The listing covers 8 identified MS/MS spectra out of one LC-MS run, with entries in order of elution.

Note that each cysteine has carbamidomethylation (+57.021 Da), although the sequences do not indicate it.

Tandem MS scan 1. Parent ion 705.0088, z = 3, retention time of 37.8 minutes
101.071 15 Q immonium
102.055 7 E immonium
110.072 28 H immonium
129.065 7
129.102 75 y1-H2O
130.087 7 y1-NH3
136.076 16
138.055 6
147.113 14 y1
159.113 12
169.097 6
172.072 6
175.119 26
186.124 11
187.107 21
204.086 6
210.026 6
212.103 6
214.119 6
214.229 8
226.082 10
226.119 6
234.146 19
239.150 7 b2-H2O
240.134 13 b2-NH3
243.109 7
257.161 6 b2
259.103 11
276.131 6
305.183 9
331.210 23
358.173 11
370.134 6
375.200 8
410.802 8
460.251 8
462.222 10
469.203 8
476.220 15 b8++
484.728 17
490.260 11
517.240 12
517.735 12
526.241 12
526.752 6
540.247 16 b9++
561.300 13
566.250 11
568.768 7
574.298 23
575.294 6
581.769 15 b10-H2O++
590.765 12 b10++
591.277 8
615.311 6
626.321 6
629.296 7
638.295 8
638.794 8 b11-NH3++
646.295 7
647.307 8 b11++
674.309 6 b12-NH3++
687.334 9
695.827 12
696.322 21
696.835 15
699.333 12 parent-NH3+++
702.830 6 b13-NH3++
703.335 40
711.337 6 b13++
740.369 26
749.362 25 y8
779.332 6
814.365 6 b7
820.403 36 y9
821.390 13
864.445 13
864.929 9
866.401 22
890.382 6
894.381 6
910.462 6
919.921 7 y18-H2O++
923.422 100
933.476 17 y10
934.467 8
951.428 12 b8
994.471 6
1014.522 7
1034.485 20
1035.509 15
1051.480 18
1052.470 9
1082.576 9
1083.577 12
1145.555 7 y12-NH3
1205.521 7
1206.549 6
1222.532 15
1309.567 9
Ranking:
#1 KQQENEGHQTLAGM[+15.9949]AGQAAK - 90%
Modifications: oxidation on M14; Bonds covered: 9 of 19; Neutral mass: 2112.005 Da; Residues the ladder does not order: K1-Q2, Q3-G7, M14-A19

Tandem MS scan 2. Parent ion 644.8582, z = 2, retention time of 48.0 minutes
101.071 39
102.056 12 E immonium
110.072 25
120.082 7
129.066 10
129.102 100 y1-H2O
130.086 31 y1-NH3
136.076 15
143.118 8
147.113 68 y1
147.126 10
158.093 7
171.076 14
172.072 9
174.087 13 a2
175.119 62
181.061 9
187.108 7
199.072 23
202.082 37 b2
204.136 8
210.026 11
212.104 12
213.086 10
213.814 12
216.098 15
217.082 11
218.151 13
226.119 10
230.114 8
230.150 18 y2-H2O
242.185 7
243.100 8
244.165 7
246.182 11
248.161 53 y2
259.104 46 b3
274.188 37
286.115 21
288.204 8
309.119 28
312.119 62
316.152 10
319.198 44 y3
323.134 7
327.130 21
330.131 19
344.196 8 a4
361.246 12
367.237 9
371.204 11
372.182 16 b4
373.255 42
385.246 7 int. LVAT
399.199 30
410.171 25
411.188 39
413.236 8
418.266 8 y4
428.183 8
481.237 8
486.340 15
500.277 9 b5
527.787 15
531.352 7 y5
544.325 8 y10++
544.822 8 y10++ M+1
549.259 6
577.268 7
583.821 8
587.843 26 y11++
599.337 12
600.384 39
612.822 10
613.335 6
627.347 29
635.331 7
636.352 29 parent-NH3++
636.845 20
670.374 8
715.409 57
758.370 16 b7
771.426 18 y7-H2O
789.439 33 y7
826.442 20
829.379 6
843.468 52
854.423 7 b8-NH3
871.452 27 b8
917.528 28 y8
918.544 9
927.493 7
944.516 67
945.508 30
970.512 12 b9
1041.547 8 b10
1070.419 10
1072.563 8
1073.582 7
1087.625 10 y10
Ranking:
#1 NSGLKEELVATK - 99%
Modifications: none; Bonds covered: 10 of 11; Neutral mass: 1287.702 Da; Residues the ladder does not order: none
Likely co-fragmented peptide: ESQTQDNIVVR/2 at m/z 644.83, with 175.119 -> y1; 217.082 -> b2; 274.188 -> y2; 373.255 -> y3; 486.340 -> y4; 600.384 -> y5; 715.409 -> y6; 843.468 -> y7; 944.516 -> y8

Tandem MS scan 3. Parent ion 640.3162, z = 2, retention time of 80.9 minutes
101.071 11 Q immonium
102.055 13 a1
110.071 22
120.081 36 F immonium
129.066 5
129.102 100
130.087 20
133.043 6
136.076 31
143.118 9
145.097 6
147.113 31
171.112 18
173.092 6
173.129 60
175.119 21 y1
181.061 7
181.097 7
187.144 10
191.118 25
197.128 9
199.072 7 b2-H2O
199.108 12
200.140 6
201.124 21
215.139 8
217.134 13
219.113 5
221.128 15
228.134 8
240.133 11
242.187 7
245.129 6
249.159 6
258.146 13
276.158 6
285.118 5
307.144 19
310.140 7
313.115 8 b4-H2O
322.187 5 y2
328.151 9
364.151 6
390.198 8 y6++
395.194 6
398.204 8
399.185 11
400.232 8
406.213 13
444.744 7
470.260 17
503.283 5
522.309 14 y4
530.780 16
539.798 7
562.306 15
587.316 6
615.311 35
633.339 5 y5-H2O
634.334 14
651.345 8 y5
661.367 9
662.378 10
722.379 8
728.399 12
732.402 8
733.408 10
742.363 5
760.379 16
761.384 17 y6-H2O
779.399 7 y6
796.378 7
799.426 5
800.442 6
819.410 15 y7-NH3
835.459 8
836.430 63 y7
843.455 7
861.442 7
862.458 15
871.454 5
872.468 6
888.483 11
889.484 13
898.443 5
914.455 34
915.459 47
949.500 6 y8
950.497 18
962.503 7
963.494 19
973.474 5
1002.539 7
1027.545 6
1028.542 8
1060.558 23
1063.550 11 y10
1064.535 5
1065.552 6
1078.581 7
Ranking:
#1 ESGGIGQESLFR - 99%
Modifications: none; Bonds covered: 8 of 11; Neutral mass: 1278.618 Da; Residues the ladder does not order: E1-S2, S9-L10
Likely co-fragmented peptide: RLESEIADLKEQLNEK/3 at m/z 639.01, with 147.113 -> y1; 503.283 -> y4; 615.311 -> b5; 760.379 -> y6; 799.426 -> b7; 914.455 -> b8; 1027.545 -> b9

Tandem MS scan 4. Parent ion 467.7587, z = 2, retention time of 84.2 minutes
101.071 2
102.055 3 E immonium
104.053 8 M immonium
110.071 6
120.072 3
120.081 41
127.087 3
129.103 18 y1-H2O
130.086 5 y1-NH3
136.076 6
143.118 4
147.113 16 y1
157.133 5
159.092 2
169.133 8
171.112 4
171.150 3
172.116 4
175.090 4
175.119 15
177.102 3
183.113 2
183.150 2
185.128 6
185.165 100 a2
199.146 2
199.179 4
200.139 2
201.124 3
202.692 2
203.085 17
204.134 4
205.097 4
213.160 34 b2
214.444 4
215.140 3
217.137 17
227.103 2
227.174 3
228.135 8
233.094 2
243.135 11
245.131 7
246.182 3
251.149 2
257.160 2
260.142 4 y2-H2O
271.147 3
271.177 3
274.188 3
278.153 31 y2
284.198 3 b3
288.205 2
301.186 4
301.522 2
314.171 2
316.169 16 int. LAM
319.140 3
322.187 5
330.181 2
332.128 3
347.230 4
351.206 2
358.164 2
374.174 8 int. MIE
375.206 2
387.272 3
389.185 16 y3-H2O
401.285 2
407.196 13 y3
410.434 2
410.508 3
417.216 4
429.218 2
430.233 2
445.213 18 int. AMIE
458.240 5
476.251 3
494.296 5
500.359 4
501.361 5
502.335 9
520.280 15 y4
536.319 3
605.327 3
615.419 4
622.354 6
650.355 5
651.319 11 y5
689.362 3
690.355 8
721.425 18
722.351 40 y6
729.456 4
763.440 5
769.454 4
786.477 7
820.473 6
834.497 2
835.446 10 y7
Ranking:
#1 VLAMIEMK - 99%
Modifications: none; Bonds covered: 7 of 7; Neutral mass: 933.503 Da; Residues the ladder does not order: none

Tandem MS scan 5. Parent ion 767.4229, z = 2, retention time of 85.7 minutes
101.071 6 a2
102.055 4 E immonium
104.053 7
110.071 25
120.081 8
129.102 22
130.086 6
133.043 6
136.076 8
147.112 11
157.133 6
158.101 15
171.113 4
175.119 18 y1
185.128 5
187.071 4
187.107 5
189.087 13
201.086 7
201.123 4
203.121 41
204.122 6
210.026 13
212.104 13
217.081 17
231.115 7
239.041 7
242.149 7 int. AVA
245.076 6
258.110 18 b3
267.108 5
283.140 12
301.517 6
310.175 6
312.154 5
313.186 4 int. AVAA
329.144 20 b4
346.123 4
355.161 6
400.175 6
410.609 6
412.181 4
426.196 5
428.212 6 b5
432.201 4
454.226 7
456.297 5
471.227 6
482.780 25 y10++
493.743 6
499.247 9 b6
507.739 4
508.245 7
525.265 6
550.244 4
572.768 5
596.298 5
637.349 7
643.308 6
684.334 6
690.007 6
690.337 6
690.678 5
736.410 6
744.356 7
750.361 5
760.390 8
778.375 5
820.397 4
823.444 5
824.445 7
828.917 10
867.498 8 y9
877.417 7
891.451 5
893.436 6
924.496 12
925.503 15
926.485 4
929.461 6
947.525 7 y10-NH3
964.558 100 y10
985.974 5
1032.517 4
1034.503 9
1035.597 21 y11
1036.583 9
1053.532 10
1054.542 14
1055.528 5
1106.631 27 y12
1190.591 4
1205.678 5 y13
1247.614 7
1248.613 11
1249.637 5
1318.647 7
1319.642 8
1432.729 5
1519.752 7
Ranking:
#1 AGEAVAAPPLGPSLGAR - 90%
Modifications: none; Bonds covered: 7 of 16; Neutral mass: 1532.831 Da; Residues the ladder does not order: A1-E3, P9-A16
Likely co-fragmented peptide: MVPNAEHSLAGHETSVMFAIR/3 at m/z 766.38, with 231.115 -> b2; 637.349 -> y5; 736.410 -> y6; 823.444 -> y7; 924.496 -> y8; 1053.532 -> y9; 1190.591 -> y10; 1247.614 -> y11; 1318.647 -> y12

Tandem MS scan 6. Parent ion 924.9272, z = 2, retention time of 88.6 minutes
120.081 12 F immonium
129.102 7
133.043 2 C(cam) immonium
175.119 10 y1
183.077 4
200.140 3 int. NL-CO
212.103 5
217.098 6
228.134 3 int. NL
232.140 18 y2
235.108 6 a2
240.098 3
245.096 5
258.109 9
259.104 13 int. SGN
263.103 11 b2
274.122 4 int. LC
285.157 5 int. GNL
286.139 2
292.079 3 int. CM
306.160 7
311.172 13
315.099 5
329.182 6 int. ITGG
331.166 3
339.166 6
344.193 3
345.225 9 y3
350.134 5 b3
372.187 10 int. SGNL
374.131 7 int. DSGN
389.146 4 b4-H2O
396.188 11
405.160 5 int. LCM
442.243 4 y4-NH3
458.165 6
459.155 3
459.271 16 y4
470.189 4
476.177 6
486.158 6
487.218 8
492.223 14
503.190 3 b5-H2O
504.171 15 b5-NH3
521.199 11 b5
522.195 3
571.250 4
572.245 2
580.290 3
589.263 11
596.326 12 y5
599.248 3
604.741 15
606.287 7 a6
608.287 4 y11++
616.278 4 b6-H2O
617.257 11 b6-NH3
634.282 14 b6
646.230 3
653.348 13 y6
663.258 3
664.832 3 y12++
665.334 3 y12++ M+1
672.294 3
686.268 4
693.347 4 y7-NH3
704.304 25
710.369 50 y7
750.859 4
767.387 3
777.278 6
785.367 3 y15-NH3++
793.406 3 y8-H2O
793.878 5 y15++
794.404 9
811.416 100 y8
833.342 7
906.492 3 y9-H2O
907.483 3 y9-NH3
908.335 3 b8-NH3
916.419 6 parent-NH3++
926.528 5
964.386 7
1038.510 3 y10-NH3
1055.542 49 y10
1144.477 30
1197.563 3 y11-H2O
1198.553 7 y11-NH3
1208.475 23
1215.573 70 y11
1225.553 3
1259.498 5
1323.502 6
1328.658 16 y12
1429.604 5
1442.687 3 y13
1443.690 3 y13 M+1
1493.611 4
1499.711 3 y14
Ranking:
#1 FDSGNLCMITGGHNLGR - 99%
Modifications: only the fixed ones; Bonds covered: 14 of 16; Neutral mass: 1847.840 Da; Residues the ladder does not order: F1-D2, M8-I9

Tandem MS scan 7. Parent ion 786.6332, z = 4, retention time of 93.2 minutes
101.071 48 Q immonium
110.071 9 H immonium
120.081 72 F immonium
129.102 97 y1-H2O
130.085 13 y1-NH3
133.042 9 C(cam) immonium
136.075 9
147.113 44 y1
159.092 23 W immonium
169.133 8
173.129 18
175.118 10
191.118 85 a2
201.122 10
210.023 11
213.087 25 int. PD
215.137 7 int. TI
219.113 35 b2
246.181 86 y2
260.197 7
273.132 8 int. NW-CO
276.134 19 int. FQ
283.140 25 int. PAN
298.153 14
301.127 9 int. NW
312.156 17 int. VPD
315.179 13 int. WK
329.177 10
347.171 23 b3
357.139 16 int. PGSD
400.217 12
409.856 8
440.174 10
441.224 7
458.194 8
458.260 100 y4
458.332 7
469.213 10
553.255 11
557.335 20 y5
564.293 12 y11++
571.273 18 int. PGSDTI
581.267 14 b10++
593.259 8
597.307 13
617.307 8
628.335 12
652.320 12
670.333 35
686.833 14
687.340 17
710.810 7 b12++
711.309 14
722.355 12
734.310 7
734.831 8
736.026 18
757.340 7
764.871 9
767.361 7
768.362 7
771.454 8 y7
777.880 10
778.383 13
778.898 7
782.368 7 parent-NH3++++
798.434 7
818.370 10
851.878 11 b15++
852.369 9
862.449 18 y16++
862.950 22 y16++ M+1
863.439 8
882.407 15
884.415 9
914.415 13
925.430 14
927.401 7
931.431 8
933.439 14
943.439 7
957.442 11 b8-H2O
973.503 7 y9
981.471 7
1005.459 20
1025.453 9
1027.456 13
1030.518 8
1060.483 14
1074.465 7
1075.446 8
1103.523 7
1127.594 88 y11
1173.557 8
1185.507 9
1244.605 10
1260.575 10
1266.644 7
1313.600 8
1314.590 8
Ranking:
#1 AFQFTDKHGEVCPANWKPGSDTIVPDVK - 90%
Modifications: only the fixed ones; Bonds covered: 12 of 27; Neutral mass: 3142.504 Da; Residues the ladder does not order: A1-F2, F4-E10, V11-C12, P13-N15, W16-K17, P18-G19, S20-D21, T22-I23, P25-D26

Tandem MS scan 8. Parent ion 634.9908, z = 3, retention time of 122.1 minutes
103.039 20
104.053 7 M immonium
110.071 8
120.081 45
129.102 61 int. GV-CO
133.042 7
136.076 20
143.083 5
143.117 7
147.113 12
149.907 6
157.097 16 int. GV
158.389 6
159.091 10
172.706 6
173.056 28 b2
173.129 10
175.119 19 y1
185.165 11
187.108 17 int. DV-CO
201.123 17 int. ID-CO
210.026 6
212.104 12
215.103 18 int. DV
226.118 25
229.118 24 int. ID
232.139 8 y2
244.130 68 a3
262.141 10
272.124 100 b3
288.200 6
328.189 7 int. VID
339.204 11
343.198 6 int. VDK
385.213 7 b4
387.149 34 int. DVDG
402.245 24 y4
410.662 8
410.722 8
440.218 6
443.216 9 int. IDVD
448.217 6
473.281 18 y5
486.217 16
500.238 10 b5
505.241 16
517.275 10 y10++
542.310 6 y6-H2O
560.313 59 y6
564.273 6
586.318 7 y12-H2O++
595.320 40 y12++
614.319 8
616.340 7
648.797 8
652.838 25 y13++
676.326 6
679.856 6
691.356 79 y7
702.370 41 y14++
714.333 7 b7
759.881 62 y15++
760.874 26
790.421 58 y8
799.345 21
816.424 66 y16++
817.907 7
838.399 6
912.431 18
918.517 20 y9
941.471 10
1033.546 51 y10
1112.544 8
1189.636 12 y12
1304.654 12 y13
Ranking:
#1 DGVIDVDGVDKVMSAGLGR - 99%
Modifications: none; Bonds covered: 15 of 18; Neutral mass: 1901.951 Da; Residues the ladder does not order: D1-G2, G8-V9, G16-L17

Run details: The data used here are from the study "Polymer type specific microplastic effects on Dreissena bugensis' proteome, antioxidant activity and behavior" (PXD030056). The material is from Dreissena rostriformis bugensis. Recorded for this sample: material: digestive gland. Proteins were subjected to digestion with trypsin. Acquired on Q Exactive HF-X.